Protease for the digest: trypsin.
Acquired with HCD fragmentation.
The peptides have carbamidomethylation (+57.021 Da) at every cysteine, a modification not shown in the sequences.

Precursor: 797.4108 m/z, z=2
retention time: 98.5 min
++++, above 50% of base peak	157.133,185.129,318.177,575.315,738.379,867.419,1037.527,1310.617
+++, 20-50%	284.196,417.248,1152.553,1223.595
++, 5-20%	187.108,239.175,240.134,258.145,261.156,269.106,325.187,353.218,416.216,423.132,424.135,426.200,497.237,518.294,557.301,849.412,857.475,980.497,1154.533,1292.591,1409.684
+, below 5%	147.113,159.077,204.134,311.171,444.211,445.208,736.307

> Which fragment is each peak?
147.113 y1+
157.133 a2+
159.077 int(SA)
185.129 b2+
187.108 y2-NH3+
204.134 y2+
240.134 int(VSA-H2O)
258.145 int(VSA)
261.156 y3+
284.196 b3+
318.177 y4+
353.218 b4-H2O+
417.248 y5+
518.294 y6+
575.315 y7+
738.379 y8+
849.412 y9-H2O+
867.419 y9+
980.497 y10+
1037.527 y11+
1152.553 y12+
1223.595 y13+
1310.617 y14+
1409.684 y15+

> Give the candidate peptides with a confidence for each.
ALVSADGLEYGTVGGGK
Confidence: 99%

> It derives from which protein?
Xanthine dehydrogenase accessory protein XdhC (B9G79_06130, A0A1Z3ND86, Bdellovibrio bacteriovorus), residues 40 to 56.